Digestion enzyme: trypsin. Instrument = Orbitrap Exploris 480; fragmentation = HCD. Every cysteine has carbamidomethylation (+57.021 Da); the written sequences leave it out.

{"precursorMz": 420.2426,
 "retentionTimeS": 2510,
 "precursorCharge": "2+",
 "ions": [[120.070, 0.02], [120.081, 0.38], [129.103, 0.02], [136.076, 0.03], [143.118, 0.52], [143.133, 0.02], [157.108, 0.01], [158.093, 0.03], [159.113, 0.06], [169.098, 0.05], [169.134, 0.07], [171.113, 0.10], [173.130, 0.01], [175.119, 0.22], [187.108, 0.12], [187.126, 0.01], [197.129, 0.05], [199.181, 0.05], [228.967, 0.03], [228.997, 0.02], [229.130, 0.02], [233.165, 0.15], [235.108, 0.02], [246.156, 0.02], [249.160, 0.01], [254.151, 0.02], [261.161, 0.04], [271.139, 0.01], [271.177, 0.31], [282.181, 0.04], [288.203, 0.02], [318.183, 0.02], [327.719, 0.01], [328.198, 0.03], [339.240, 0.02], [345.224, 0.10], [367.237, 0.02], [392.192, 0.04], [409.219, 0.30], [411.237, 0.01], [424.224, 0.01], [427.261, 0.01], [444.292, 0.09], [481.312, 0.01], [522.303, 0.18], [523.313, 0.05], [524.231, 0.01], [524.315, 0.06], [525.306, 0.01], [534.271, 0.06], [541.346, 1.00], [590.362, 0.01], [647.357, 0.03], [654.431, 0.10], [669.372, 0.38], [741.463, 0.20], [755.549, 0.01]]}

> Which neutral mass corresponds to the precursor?
First m/z − 1.00728, then × 2: 838.471 Da.

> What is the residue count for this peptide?
It has 7 residues.

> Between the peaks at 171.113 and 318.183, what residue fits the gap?
The two peaks differ by 147.070; this matches phenylalanine (F), residue mass 147.068.

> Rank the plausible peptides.
GIFIYAR (99%)

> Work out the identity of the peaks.
a2 at 143.118; y5 at 669.372; immonium F at 120.081; y3 at 409.219; y1 at 175.119; y4 at 522.303; internal IF-CO at 233.165; b2 at 171.113; internal IF at 261.161; y3-NH3 at 392.192; b6-H2O at 647.357; immonium Y at 136.076; y1-NH3 at 158.093; b3 at 318.183; y2-NH3 at 229.130; y2 at 246.156; internal YA at 235.108; internal FIY at 424.224; precursor-H2O²⁺ at 411.237; y1-H2O at 157.108
Looks chimeric with: VSIPVGLR (2+), giving b2 at 187.108; y2 at 288.203; y3 at 345.224; y4 at 444.292; y5 at 541.346; y6 at 654.431; y7 at 741.463